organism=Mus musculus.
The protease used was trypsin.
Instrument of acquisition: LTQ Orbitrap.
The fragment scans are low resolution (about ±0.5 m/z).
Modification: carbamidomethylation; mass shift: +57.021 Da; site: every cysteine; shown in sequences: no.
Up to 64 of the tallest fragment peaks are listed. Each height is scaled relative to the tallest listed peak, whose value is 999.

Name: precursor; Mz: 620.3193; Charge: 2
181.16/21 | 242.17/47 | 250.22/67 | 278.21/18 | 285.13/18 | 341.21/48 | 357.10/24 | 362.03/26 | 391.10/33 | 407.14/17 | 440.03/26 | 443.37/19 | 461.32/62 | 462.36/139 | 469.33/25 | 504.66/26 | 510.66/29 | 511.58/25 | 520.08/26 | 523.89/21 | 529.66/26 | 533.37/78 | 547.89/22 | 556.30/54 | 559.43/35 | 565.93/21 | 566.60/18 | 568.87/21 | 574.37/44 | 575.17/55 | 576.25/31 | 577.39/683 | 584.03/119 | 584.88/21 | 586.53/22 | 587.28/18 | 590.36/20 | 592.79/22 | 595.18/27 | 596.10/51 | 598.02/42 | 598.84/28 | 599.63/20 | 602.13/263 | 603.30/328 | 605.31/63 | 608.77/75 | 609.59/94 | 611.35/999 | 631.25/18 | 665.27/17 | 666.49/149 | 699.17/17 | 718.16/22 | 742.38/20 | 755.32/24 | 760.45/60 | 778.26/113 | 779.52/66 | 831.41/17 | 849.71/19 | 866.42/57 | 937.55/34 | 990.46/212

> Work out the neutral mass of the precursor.
The calculation (m/z − 1.00728) × 2 returns 1238.624 Da.

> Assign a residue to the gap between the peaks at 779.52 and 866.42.
Gap 86.90: serine (S), residue mass 87.03.

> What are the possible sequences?
SSQASLGFPDPK[Label:13C(6)]
Reliability: confident, 99%
Lower-ranked matches: none

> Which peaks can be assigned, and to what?
250.22 (y2); 357.10 (b4-17); 461.32 (b5); 462.36 (y4); 556.30 (b6-18); 574.37 (b6); 603.30 (a7); 609.59 (y5); 611.35 (precursor-18^2); 666.49 (y6); 760.45 (b8-18); 778.26 (b8); 779.52 (y7); 866.42 (y8); 937.55 (y9); 990.46 (b10)

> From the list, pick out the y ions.
y2, y4, y5, y6, y7, y8 and y9.